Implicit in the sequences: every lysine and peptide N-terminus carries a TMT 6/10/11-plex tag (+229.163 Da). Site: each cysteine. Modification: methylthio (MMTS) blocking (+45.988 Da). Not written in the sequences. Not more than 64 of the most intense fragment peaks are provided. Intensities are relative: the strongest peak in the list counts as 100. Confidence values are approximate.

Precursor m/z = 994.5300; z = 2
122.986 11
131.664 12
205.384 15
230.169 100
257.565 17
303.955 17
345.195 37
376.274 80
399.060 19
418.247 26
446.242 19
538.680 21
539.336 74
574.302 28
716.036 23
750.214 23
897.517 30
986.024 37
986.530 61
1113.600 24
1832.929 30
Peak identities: 376.274 = y1 +K | 539.336 = y2 +Y | 897.517 = y6 | 1113.600 = y8 +TD | 345.195 = b1 +D | 446.242 = b2 +T | 574.302 = b3 +Q | 418.247 = a2 | 986.024 = prec-NH3++ | 230.169 = cleaved tag | 986.530 = prec-NH3++ isotope
Rank 1: DTQTSITDSSAIYK
ID confidence: confident, 99%
Calculated mass: 1987.0515 Da; Precursor mass error: -3.1 ppm; Cleavages seen: 7 of 13; Observed mass: 1987.045 Da; Order taken from the database: T4-I6, T7-D8, S9-I12

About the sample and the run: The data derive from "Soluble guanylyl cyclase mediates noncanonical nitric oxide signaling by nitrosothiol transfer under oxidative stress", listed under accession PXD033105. Species in the dataset: Mus musculus and Rattus norvegicus. The proteins were cleaved with trypsin. The instrument in this experiment was Q Exactive HF.